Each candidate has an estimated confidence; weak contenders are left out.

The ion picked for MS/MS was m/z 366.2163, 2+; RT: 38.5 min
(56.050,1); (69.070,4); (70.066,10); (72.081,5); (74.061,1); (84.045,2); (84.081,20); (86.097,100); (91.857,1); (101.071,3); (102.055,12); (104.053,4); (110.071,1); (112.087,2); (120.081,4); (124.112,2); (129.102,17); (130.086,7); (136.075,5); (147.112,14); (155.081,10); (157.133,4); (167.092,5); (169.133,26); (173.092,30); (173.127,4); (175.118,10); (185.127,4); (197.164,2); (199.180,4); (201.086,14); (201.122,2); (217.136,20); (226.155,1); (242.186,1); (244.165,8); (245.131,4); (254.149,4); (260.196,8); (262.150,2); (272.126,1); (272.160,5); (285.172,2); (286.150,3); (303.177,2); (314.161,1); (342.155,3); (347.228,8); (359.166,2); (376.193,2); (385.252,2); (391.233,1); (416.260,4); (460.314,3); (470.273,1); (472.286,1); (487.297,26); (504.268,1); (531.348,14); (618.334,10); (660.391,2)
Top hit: AEALSLK
Confidence: 99%
Other contenders: none
PTMs: none
Elemental formula: C32H58N8O11
Monoisotopic mass: 730.4225 Da
Mass error: -6.1 ppm
Share of listed intensity explained: 58%
Cleavages seen: 6 of 6
Taxon: Saccharomyces cerevisiae
Precursor neutral mass: 730.418 Da
Order not shown by the fragments: none
Fragment matches: 147.112 y1, 260.196 y2, 347.228 y3, 460.314 y4, 531.348 y5, 660.391 y6, 201.086 b2, 272.126 b3, 129.102 y1-H2O, 130.086 y1-NH3, 242.186 y2-H2O, 173.092 a2, 157.133 internal AL-CO, 173.127 internal LS-CO, 185.127 internal AL, 201.122 internal LS, 254.149 internal ALS-H2O, 272.160 internal ALS, 84.045 imm E-H2O, 84.081 imm K-NH3, 86.097 imm L/I, 102.055 imm E

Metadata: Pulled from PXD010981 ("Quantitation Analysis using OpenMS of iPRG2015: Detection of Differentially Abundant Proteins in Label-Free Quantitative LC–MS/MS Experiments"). Biological source: Saccharomyces cerevisiae. Conditions of this sample: strain: S288c (ATCC 204508); material: tryptic digest of whole cells with spiked-in protein digests; spike-in mixture: sample 1. The peptides result from digestion with trypsin. Setup: Q Exactive, HCD.